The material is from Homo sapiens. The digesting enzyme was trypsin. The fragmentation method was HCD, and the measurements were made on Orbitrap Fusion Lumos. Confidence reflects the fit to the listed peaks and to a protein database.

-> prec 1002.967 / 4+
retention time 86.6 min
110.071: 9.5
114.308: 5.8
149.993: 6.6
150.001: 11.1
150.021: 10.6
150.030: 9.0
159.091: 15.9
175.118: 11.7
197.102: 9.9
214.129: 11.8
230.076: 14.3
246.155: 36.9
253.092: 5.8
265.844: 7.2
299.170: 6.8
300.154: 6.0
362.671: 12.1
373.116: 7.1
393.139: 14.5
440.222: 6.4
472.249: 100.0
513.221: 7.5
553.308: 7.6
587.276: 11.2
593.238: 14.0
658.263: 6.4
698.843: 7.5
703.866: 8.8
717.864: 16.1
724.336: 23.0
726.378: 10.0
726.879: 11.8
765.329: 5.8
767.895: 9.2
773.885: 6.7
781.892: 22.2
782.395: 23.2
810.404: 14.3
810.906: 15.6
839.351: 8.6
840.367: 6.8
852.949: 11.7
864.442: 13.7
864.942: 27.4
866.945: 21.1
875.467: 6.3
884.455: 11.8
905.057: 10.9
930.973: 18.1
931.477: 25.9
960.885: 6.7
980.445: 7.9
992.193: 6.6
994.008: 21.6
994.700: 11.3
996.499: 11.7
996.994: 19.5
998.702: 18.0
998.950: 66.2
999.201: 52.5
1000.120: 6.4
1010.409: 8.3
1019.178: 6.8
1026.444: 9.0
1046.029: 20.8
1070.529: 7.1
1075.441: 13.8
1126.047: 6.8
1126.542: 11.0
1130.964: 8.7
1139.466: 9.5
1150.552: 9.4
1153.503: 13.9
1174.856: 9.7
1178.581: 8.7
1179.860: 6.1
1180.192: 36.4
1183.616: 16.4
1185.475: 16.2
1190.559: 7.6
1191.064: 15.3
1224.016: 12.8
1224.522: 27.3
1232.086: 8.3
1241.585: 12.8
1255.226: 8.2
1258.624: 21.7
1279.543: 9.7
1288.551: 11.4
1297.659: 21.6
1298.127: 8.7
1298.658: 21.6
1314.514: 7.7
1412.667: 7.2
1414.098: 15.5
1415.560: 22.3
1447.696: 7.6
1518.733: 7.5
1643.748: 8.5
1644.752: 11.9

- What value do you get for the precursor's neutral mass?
  Applying (m/z − 1.00728) × 4 yields 4007.839 Da.

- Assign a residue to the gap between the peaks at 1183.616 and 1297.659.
  Gap 114.043: asparagine (N), residue mass 114.043.

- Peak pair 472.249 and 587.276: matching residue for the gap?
  The match is aspartate (D): gap 115.027, residue mass 115.027.

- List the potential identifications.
  * GRPEIPSFWLNHQGIQMVC(+57.02)ETLTEC(+57.02)WDHDPEAR: probable, 90%

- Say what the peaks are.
  175.118 (y1), 246.155 (y2), 472.249 (y4), 587.276 (y5), 724.336 (y6), 362.671 (y6^2), 839.351 (y7), 513.221 (y8^2), 1185.475 (y9), 593.238 (y9^2), 1314.514 (y10), 1415.560 (y11), 1224.016 (y20^2), 214.129 (b2), 440.222 (b4), 553.308 (b5), 884.455 (b8), 1070.529 (b9), 1183.616 (b10), 1297.659 (b11), 717.864 (b12^2), 781.892 (b13^2), 810.404 (b14^2), 866.945 (b15^2), 930.973 (b16^2), 996.499 (b17^2), 1046.029 (b18^2), 1126.047 (b19^2), 1190.559 (b20^2), 1412.667 (b24^2), 1179.860 (b29^3), 1255.226 (b31^3), 1279.543 (y21-NH3^2), 197.102 (b2-NH3), 1232.086 (b21-H2O^2), 998.702 (precursor-NH3^4), 253.092 (int DH), 299.170 (int QGI), 110.071 (imm H), 159.091 (imm W), 782.395 (b13^2+i), 810.906 (b14^2+i), 931.477 (b16^2+i), 996.994 (b17^2+i), 998.950 (precursor-NH3^4+i), 999.201 (precursor-NH3^4+2i), 1126.542 (b19^2+i), 1191.064 (b20^2+i), 1224.522 (y20^2+i), 1298.658 (b11+i)

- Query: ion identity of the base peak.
  m/z 472.249 is assigned as y4, that is, the last 4 residues (PEAR), charge 1+.

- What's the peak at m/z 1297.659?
  mz=1297.659; ion=b11; description=the first 11 residues (GRPEIPSFWLN), charge 1+

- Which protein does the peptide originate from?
  TGF-beta receptor type-2 (TGFBR2, P37173), residues 496 to 528.

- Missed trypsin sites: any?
  It has none.